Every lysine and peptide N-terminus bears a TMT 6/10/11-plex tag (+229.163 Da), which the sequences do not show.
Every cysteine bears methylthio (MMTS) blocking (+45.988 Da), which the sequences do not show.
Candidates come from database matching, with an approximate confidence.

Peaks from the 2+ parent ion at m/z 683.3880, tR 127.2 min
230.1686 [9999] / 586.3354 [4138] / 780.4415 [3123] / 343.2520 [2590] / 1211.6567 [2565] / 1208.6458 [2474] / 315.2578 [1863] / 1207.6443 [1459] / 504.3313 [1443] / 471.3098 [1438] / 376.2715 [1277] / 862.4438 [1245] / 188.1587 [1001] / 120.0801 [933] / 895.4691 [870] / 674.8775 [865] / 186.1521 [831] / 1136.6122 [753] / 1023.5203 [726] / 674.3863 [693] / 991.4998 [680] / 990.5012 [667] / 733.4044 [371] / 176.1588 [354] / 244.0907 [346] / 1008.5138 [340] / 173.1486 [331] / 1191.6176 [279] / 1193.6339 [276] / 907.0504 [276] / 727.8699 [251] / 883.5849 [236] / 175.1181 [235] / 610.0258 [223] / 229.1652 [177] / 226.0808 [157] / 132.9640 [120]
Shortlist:
1. LQDFEQK	firm, 99%
Modifications: only the fixed ones; Theoretical neutral mass: 1364.7706 Da; Precursor error: -6.7 ppm; Cleavages seen: 6 of 6; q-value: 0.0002; Species: Rattus norvegicus; Observed mass: 1364.761 Da; Residues whose order the peaks leave open: none
Ion assignments: immonium F 120.08; intact tag 230.17; internal QD 244.09; a1 315.26; b1 343.25; y1 376.27; b2 471.31; y2 504.33; b3 586.34; precursor-H2O(2+) 674.39; precursor-NH3(2+) 674.88; b4 733.40; y4 780.44; b5 862.44; y5 895.47; b6 990.50; b6+i 991.50; y6 1023.52

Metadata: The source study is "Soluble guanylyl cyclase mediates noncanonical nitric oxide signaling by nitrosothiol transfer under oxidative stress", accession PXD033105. Species listed for the study: Mus musculus and Rattus norvegicus. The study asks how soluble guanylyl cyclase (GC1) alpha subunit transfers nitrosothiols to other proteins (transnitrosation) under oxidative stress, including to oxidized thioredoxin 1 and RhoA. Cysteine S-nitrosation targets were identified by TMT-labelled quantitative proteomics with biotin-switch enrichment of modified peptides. The proteins were cleaved with trypsin. Instrument of acquisition: Q Exactive HF.